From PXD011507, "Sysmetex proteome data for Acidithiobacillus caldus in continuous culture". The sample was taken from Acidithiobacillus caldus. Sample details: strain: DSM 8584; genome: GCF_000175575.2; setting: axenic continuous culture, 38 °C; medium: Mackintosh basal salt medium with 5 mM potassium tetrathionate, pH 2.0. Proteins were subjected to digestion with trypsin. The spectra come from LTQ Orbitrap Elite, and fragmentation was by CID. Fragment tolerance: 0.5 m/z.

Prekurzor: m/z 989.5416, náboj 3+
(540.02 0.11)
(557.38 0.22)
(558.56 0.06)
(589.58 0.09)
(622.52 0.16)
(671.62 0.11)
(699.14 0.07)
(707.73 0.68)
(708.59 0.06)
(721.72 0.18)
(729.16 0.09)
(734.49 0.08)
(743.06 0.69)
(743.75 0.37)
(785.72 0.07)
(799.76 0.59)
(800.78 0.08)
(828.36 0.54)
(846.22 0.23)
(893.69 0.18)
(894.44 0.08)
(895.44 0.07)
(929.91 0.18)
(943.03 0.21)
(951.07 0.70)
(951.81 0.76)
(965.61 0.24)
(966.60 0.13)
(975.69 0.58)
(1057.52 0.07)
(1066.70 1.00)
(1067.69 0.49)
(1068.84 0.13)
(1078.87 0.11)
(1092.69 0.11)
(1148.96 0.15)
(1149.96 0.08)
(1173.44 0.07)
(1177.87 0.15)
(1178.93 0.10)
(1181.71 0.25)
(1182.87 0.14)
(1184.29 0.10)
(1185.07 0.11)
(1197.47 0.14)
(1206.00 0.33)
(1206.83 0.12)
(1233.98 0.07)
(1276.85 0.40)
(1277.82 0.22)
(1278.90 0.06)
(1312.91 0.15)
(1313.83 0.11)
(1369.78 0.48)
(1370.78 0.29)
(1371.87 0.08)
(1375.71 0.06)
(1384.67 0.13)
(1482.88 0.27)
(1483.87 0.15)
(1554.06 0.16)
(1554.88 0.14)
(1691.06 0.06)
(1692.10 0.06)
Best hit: [Carbamyl]-RPIVIPMDIVVHAIGMDPNALNPEIAK 70%
Neutral mass: 2965.603 Da
Fragment assignments: [(557.38, "y5"), (1066.70, "y10"), (1181.71, "y11"), (1369.78, "y13"), (1482.88, "y14"), (1691.06, "y16"), (846.22, "y16++"), (1173.44, "y22++"), (1384.67, "y26++"), (622.52, "b5"), (965.61, "b8"), (540.02, "b9++"), (1177.87, "b10"), (589.58, "b10++"), (1276.85, "b11"), (707.73, "b12++"), (743.06, "b13++"), (799.76, "b14++"), (828.36, "b15++"), (893.69, "b16++"), (951.07, "b17++"), (1148.96, "b21++"), (1206.00, "b22++"), (558.56, "y5 isotope"), (966.60, "b8 isotope"), (1067.69, "y10 isotope"), (1178.93, "b10 isotope"), (1182.87, "y11 isotope"), (1277.82, "b11 isotope"), (1370.78, "y13 isotope"), (1483.87, "y14 isotope"), (1692.10, "y16 isotope")]